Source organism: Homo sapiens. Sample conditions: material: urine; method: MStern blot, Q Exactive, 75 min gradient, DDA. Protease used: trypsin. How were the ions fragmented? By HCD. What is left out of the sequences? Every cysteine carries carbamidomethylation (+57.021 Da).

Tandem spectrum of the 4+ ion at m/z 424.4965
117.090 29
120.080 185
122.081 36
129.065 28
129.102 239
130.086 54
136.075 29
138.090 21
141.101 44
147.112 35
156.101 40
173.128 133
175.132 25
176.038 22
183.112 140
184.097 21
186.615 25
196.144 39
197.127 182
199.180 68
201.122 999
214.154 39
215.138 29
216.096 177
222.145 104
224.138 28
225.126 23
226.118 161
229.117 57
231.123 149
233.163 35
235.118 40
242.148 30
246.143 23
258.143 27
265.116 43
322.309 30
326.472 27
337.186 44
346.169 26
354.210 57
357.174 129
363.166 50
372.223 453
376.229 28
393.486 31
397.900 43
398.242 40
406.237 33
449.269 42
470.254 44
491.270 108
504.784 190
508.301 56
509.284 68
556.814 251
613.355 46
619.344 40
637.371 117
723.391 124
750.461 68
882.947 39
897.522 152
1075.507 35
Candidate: DLQLLSQFLKHPQK (prob. 99%)
Chemical formula: C78H127N21O21
Calculated monoisotopic mass: 1693.9515 Da
Neutral mass: 1693.957 Da
Ion assignments:
- immonium F, 120.080
- y1-H2O, 129.102
- y1-NH3, 130.086
- y2++, 138.090
- y1, 147.112
- y3++, 186.615
- a2, 201.122
- int(LQ-CO), 214.154
- int(SQ), 216.096
- int(PQ), 226.118
- b2, 229.117
- int(HP), 235.118
- int(LQ), 242.148
- y2-NH3, 258.143
- y3-H2O, 354.210
- b3, 357.174
- int(SQF), 363.166
- y3, 372.223
- y7++, 449.269
- b4, 470.254
- y4-H2O, 491.270
- y8-NH3++, 504.784
- y4, 509.284
- y9++, 556.814
- y10++, 613.355
- y5, 637.371
- y6, 750.461
- y7, 897.522